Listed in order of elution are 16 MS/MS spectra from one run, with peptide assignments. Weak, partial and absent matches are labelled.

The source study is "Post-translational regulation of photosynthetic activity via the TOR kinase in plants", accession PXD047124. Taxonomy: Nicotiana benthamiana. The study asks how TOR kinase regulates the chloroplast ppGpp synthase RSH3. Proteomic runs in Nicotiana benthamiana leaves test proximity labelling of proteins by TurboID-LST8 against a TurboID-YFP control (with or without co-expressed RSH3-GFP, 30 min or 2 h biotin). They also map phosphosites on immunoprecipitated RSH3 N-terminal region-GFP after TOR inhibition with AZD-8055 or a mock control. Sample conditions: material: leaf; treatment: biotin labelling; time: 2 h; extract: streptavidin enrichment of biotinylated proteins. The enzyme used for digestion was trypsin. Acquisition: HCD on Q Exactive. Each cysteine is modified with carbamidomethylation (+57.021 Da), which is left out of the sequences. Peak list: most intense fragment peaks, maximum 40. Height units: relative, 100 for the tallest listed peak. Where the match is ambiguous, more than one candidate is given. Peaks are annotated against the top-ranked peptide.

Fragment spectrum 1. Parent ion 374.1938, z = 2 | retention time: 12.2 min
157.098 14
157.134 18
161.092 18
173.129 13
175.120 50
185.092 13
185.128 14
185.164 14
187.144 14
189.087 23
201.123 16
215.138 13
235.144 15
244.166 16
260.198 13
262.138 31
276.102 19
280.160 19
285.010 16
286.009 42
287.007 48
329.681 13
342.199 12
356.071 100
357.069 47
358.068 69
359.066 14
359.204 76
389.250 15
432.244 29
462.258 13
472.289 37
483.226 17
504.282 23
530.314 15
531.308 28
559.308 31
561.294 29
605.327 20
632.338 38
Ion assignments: 175.120 = y1 +R; 359.204 = y3 +PS; 472.289 = y4 +I; 276.102 = b3 +AGM(+15.99)
Possible sequences: {"AGM(+15.99)IPSR": 0.40, "anything else": 0.60}

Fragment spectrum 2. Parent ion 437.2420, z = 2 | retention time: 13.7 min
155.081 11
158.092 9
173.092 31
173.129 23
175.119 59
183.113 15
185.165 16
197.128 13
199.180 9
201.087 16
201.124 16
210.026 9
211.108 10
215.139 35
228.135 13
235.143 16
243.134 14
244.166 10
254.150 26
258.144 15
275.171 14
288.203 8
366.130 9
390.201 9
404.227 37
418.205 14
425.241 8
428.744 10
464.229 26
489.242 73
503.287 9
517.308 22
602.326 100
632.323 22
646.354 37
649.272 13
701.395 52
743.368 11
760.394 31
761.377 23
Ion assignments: 175.119 = y1 +R; 418.205 = y3 +NE; 489.242 = y4 +A; 602.326 = y5 +L; 701.395 = y6 +V; 173.092 = b2 +AT; 158.092 = y1-NH3; 155.081 = b2-H2O; 254.150 = b3-H2O; 244.166 = a3; 173.129 = int(TV-CO); 183.113 = int(TV-H2O); 201.124 = int(TV)
Possible sequences: {"ATVLANER": 0.90}
Mods: none
Molecular formula: C36H64N12O13
Precursor error: -2.4 ppm
Explained intensity: 49%
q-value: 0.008
Order taken from the database: A1-T2, N6-E7

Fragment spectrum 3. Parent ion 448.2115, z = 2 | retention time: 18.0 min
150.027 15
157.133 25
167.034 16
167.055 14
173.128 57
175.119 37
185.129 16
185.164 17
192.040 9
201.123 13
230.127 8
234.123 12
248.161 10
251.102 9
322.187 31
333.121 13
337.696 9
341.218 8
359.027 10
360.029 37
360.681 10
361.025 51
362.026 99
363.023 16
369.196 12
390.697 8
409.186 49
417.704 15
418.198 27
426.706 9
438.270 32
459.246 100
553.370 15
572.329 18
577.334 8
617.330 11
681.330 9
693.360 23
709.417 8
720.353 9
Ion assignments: 175.119 = y1 +R; 322.187 = y2 +F; 459.246 = y3 +H; 693.360 = y5 +HP
Possible sequences: {"SDHPHFR": 0.60, "anything else": 0.40}

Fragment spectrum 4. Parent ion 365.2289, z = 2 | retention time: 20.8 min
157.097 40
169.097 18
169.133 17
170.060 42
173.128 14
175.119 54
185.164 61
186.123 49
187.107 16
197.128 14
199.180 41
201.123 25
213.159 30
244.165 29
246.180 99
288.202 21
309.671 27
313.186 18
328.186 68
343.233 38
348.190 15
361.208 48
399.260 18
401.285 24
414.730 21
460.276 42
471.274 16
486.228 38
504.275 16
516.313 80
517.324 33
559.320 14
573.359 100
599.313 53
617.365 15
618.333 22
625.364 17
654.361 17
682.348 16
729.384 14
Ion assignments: 246.180 = y2 +VK; 361.208 = y3 +D; 460.276 = y4 +V; 573.359 = y5 +L; 157.097 = b2 +GV; 328.186 = int(LVD)
Possible sequences: {"GVLVDVK": 0.65, "anything else": 0.35}

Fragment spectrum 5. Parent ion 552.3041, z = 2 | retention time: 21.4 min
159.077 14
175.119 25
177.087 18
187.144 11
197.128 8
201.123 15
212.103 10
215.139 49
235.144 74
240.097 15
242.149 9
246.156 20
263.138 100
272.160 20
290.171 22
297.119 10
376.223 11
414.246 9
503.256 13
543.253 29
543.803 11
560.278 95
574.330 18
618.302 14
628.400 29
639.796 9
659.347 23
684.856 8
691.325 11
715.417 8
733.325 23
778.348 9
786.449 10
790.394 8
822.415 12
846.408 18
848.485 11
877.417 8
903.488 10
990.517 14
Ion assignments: 175.119 = y1 +R; 574.330 = y5; 903.488 = y8 +DTI; 990.517 = y9 +S; 201.123 = b2 +IS
Possible sequences: {"ISDTIIAQSR": 0.60, "anything else": 0.40}

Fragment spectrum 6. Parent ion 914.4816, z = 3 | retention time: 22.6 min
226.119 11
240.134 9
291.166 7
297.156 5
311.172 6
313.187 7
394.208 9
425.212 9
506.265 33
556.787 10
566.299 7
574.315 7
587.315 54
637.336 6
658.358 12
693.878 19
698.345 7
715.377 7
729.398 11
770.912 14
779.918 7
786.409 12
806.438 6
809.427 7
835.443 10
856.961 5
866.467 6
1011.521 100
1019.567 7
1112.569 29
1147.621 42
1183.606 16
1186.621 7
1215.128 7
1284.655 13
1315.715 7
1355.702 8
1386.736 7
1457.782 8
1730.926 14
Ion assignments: no ion series assigned
Possible sequences: unknown

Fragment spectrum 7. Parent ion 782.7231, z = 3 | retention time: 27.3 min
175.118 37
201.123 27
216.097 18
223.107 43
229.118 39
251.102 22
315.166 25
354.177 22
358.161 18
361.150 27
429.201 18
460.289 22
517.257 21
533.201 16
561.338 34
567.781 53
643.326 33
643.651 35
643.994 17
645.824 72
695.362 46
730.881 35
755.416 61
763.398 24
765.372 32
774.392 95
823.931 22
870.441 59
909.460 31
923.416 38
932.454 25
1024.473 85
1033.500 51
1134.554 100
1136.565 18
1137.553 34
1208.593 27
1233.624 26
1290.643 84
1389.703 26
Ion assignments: no ion series assigned
Possible sequences: unidentified

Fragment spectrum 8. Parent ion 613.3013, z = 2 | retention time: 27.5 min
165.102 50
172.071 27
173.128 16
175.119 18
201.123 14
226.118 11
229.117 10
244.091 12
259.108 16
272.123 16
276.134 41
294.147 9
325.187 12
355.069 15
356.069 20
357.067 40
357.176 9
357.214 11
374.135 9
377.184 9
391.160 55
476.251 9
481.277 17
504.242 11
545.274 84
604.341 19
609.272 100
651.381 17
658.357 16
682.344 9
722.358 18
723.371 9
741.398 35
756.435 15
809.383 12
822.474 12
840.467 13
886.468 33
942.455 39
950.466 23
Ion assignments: 294.147 = y2 +M(+15.99)K; 609.272 = y5 +PSM; 722.358 = y6 +L; 950.466 = y8 +DL; 276.134 = b2 +FQ; 391.160 = b3 +D; 504.242 = b4 +L; 545.274 = y5-CH4SO; 658.357 = y6-CH4SO; 886.468 = y8-CH4SO; 259.108 = b2-NH3; 374.135 = b3-NH3; 476.251 = a4; 357.176 = int(QDL)
Possible sequences: {"FQDLLPSMM(+15.99)K": 0.50, "FQDLLPAM(+15.99)M(+15.99)K": 0.35, "anything else": 0.15}
More than one peptide fits the precursor and some of the fragments.

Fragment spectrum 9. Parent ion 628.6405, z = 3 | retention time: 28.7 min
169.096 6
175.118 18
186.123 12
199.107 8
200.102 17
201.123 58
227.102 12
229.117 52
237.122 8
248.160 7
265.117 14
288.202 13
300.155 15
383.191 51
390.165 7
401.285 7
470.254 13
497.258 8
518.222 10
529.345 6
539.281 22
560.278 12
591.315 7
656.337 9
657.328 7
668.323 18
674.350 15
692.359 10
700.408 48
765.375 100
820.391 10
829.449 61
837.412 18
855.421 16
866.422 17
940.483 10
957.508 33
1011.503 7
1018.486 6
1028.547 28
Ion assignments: no ion series assigned
Possible sequences: unidentified

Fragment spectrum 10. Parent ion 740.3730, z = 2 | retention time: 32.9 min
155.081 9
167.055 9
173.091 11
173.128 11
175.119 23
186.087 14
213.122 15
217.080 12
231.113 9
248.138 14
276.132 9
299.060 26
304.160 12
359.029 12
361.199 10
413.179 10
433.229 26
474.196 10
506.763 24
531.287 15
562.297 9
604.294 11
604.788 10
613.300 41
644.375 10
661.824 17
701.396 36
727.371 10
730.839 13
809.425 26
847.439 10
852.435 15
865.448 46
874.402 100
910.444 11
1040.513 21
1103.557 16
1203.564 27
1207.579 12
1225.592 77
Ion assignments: no ion series assigned
Possible sequences: none found

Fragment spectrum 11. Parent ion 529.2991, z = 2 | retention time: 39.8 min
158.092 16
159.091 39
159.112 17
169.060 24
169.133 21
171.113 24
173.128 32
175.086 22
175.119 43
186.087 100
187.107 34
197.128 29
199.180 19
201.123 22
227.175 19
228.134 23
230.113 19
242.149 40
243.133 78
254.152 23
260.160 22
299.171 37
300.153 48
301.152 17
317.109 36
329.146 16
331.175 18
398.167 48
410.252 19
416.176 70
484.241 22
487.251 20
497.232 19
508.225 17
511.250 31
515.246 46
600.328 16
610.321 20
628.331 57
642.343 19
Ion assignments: 260.160 = y2 +QI; 187.107 = b2 +VS; 301.152 = b4 +GG; 416.176 = b5 +D; 515.246 = b6 +V; 628.331 = b7 +I; 242.149 = y2-H2O; 243.133 = y2-NH3; 299.171 = y3-H2O; 300.153 = y3-NH3; 398.167 = b5-H2O; 497.232 = b6-H2O; 610.321 = b7-H2O; 159.112 = a2; 487.251 = a6; 317.109 = int(SGGD); 329.146 = int(GGDV)
Possible sequences: {"VSGGDVILGQI": 0.95}
Mods: none
Molecular formula: C46H80N12O16
Precursor error: +2.0 ppm
Explained intensity: 50%
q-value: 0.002
Order taken from the database: V1-S2, L8-G9, Q10-I11

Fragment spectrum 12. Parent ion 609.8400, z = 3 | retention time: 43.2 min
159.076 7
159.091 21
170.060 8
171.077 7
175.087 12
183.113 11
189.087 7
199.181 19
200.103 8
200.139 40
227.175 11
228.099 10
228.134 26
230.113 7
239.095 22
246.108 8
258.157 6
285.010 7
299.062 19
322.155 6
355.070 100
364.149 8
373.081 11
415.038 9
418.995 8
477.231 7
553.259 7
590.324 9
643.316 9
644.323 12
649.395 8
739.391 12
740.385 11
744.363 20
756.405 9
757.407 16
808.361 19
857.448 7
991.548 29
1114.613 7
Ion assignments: no ion series assigned
Possible sequences: no reliable match

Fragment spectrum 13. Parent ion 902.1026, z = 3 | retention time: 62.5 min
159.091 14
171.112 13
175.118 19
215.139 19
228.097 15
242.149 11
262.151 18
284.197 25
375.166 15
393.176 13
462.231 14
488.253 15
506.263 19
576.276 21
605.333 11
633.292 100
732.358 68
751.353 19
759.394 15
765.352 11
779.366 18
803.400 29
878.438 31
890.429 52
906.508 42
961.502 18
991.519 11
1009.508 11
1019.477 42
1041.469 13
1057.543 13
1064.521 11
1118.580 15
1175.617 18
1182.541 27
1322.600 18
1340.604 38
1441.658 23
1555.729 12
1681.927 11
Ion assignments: no ion series assigned
Possible sequences: no confident match

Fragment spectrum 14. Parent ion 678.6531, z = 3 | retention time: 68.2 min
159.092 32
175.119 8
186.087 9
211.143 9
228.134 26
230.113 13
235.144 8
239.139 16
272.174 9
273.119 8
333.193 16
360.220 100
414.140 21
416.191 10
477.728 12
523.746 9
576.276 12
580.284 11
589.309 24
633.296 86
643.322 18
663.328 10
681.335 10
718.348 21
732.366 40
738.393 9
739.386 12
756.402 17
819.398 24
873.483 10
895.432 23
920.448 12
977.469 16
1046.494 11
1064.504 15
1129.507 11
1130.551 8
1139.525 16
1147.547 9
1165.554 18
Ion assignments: no ion series assigned
Possible sequences: no reliable match
Several fragments fit a peptide of similar m/z: INTQWLLTSGTTEANAWK/3 at m/z 678.68, with 228.134 = b2; 333.193 = y2; 589.309 = y5; 643.322 = b5; 718.348 = y6; 756.402 = b6; 819.398 = y7; 920.448 = y8; 977.469 = y9; 1064.504 = y10; 1165.554 = y11

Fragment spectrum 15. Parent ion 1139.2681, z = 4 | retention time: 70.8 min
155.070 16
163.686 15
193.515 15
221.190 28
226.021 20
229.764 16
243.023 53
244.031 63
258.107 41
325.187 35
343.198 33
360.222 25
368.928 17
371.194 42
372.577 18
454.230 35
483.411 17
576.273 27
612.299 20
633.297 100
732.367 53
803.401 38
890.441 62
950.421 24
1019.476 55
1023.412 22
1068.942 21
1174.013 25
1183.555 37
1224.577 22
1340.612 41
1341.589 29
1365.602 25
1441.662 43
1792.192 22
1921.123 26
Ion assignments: no ion series assigned
Possible sequences: unknown

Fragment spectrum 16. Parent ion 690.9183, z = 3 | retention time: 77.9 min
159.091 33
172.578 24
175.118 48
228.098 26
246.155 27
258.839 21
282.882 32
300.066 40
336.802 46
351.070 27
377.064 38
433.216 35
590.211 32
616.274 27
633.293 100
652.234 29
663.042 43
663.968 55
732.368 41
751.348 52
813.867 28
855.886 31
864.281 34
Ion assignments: no ion series assigned
Possible sequences: none found